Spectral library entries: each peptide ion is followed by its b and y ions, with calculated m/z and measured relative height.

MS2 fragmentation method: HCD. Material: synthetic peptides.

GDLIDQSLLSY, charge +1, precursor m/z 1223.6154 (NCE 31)
(182.081,5) (y1)
(269.113,8) (y2)
(286.140,100) (b3)
(399.224,52) (b4)
(514.251,25) (b5)
(582.313,15) (y5)
(642.309,15) (b6)
(710.372,16) (y6)
(729.341,51) (b7)
(842.425,30) (b8)

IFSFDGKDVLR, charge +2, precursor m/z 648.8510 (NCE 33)
(175.119,25) (y1)
(261.160,46) (b2)
(288.203,6) (y2)
(344.211,6) (y6++)
(348.192,17) (b3)
(387.271,25) (y3)
(401.725,14) (y7++)
(475.259,27) (y8++)
(502.298,15) (y4)
(518.775,76) (y9++)
(592.309,70) (y10++)
(610.287,2) (b5)
(667.309,1) (b6)
(687.415,55) (y6)
(795.404,2) (b7)
(802.442,51) (y7)
(910.430,3) (b8)
(949.510,30) (y8)
(1009.499,2) (b9)
(1036.542,100) (y9)
(1183.611,14) (y10)

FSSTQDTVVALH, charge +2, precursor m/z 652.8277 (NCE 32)
(156.077,100) (y1)
(235.108,45) (b2)
(269.161,36) (y2)
(322.140,2) (b3)
(340.198,58) (y3)
(423.187,7) (b4)
(439.266,45) (y4)
(441.738,4) (y8++)
(492.261,6) (y9++)
(538.335,19) (y5)
(639.382,27) (y6)
(666.273,4) (b6)
(754.409,53) (y7)
(882.468,23) (y8)
(983.516,15) (y9)
(1070.548,23) (y10)
(1157.580,13) (y11)

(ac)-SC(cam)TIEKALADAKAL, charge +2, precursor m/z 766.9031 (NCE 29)
(132.102,3) (y1)
(203.139,8) (y2)
(290.081,3) (b2)
(331.234,19) (y3)
(391.128,23) (b3)
(402.271,33) (y4)
(473.239,5) (b8++)
(504.212,19) (b4)
(508.758,3) (b9++)
(517.298,9) (y5)
(571.843,2) (y11++)
(588.335,11) (y6)
(622.366,5) (y12++)
(633.255,12) (b5)
(665.837,3) (b12++)
(701.356,100) (b13++)
(702.382,9) (y13++)
(772.456,13) (y8)
(832.387,25) (b7)
(900.551,11) (y9)
(945.471,25) (b8)
(1016.508,16) (b9)
(1029.594,18) (y10)
(1131.535,42) (b10)
(1142.678,3) (y11)
(1202.572,25) (b11)
(1243.726,4) (y12)
(1330.667,5) (b12)

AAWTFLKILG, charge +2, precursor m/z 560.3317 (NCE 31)
(143.081,36) (b2)
(189.123,73) (y2)
(302.207,7) (y3)
(329.161,36) (b3)
(409.732,9) (b7++)
(430.208,27) (b4)
(430.302,42) (y4)
(466.274,4) (b8++)
(489.295,18) (y8++)
(543.386,47) (y5)
(577.277,18) (b5)
(690.361,29) (b6)
(690.455,58) (y6)
(791.503,67) (y7)
(818.456,24) (b7)
(931.540,100) (b8)
(977.582,13) (y8)
(1048.619,2) (y9)

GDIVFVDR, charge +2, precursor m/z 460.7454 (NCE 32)
(173.056,4) (b2)
(175.119,21) (y1)
(286.140,23) (b3)
(290.146,4) (y2)
(385.208,2) (b4)
(389.214,16) (y3)
(536.283,100) (y4)
(635.351,67) (y5)
(748.435,7) (y6)

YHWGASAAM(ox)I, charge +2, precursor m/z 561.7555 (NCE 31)
(132.102,20) (y1)
(279.137,45) (y2)
(301.130,47) (b2)
(350.174,9) (y3)
(387.172,15) (b7++)
(422.690,25) (b8++)
(487.209,21) (b3)
(496.208,5) (b9++)
(544.230,8) (b4)
(615.267,13) (b5)
(702.299,10) (b6)
(773.337,36) (b7)
(822.381,3) (y8)
(844.374,100) (b8)
(991.409,21) (b9)

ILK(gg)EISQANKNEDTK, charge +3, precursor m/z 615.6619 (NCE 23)
(147.113,2) (y1)
(227.175,16) (b2)
(248.160,42) (y2)
(424.709,1) (y7++)
(460.228,1) (y8++)
(469.313,12) (b3)
(499.287,1) (b8++)
(524.257,1) (y9++)
(567.773,8) (y10++)
(598.356,3) (b4)
(606.273,4) (y5)
(624.315,9) (y11++)
(688.836,39) (y12++)
(711.440,3) (b5)
(734.368,2) (y6)
(741.899,2) (b12++)
(798.472,1) (b6)
(799.413,58) (b13++)
(809.905,100) (y13++)
(848.411,2) (y7)
(849.936,3) (b14++)
(866.447,26) (y14++)
(919.448,2) (y8)
(926.531,1) (b7)
(997.568,1) (b8)